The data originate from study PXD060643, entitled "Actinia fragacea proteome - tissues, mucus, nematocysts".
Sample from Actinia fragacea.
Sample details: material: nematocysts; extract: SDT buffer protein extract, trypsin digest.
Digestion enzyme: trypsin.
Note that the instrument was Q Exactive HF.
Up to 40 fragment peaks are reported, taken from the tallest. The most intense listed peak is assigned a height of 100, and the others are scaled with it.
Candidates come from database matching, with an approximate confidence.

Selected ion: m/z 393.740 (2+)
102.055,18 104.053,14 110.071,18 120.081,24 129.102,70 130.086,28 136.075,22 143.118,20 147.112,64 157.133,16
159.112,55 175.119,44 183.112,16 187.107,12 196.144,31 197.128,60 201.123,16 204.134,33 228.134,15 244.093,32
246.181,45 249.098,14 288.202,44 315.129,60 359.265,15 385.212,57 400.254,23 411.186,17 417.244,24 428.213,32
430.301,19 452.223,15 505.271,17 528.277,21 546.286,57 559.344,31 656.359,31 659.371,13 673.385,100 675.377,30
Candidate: INEAIVK
Estimated confidence: almost certain
Monoisotopic mass: 785.4647 Da; Bonds covered: 6 of 6; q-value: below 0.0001; Neutral mass: 785.465 Da
Matched peaks: 147.112 (y1) | 246.181 (y2) | 359.265 (y3) | 430.301 (y4) | 559.344 (y5) | 673.385 (y6) | 228.134 (b2) | 428.213 (b4) | 129.102 (y1-H2O) | 130.086 (y1-NH3) | 656.359 (y6-NH3) | 411.186 (b4-NH3) | 315.129 (int NEA) | 102.055 (immonium E)